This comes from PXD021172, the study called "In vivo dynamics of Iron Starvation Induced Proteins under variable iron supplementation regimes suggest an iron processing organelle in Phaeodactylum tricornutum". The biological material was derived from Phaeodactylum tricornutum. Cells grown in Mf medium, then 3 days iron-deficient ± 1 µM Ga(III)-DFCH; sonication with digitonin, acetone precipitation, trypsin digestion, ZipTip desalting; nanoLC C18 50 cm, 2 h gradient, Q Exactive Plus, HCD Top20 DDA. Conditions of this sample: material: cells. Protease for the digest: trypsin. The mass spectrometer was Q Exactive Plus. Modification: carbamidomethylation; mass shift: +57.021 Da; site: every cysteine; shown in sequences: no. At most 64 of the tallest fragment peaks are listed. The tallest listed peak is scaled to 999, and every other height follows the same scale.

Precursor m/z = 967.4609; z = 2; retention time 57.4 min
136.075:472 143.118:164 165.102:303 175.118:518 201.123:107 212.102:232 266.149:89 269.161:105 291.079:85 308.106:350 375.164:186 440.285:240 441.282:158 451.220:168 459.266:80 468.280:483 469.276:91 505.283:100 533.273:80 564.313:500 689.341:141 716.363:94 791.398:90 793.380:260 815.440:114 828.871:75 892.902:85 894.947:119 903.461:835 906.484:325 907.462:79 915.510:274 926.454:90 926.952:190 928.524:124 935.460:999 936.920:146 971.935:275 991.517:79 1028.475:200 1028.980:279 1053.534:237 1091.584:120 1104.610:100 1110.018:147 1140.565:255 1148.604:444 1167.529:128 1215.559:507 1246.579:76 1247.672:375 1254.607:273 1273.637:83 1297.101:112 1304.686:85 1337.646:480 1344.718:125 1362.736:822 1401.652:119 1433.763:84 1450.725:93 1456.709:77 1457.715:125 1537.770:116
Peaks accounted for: {"175.118": "y1 +R", "564.313": "y4 +IFE", "793.380": "y6 +ND", "1053.534": "y8 +FI", "1140.565": "y9 +S", "1254.607": "y10 +N", "1401.652": "y11 +M(+15.99)", "533.273": "b5", "1337.646": "y11-CH4SO", "1450.725": "y12-CH4SO", "1537.770": "y13-CH4SO", "269.161": "b3-CH4SO", "469.276": "b5-CH4SO", "935.460": "precursor-CH4SO(2+)"}
Possible identities:
  KGM(+15.99)SIM(+15.99)NSFINDIFER: 0.99
PTMs: oxidation on M3 and oxidation on M6 | Chemical formula: C83H132N22O27S2 | Theoretical neutral mass: 1932.9074 Da | Mass error: -0.1 ppm | Bond coverage: 7 of 15 | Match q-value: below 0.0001 | From protein: Histone H2B (PTTT1_LOCUS53514, A0A8J9X8R4) | Position in protein: 49-64 | Taxon: Phaeodactylum tricornutum | Residues the ladder does not order: K1-I5, F9-I10, N11-D12, I13-E15